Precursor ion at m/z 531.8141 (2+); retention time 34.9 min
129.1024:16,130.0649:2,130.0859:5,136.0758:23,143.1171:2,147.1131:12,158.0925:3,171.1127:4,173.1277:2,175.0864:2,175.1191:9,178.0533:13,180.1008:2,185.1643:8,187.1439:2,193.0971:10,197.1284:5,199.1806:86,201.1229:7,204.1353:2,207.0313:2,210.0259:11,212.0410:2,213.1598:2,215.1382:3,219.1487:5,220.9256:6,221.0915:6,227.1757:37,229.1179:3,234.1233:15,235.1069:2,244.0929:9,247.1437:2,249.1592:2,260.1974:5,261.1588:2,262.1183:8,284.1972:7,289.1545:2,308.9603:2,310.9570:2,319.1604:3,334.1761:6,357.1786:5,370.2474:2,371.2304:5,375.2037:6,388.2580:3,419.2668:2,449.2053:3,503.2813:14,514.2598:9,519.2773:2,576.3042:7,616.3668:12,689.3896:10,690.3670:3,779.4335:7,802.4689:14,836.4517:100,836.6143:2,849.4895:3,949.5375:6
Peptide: LIGYIDQIK (near certain, 99%)
Modifications: none | Precursor error: +1.5 ppm | Matched intensity: 69% | Cleavages seen: 8 of 8 | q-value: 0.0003 | Protein: Integrator complex subunit 6 homolog (ints6, Q54Z23) | Position in protein: 1099-1107 | Species: Dictyostelium discoideum | Neutral mass: 1061.614 Da | Order not fixed by the main ion series: none
What each peak is: 147.1131 y1 +K, 260.1974 y2 +I, 388.2580 y3 +Q, 503.2813 y4 +D, 616.3668 y5 +I, 779.4335 y6 +Y, 836.4517 y7 +G, 949.5375 y8 +I, 227.1757 b2 +LI, 284.1972 b3 +G, 129.1024 y1-H2O, 130.0859 y1-NH3, 370.2474 y3-H2O, 371.2304 y3-NH3, 199.1806 a2, 143.1171 int(IG-CO), 171.1127 int(IG), 193.0971 int(GY-CO), 201.1229 int(ID-CO), 221.0915 int(GY), 229.1179 int(ID), 244.0929 int(DQ), 334.1761 int(IGY), 357.1786 int(IDQ), 449.2053 int(GYID), 136.0758 immonium Y
Probably co-isolated: NFILGTVDGK (2+), giving 204.1353 y2, 262.1183 b2, 319.1604 y3, 375.2037 b3, 519.2773 y5, 802.4689 y8

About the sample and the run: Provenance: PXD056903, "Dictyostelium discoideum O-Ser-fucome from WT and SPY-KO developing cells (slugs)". organism=Dictyostelium discoideum. Cleavage enzyme: trypsin. The fragmentation method was HCD, and the measurements were made on Q Exactive Plus.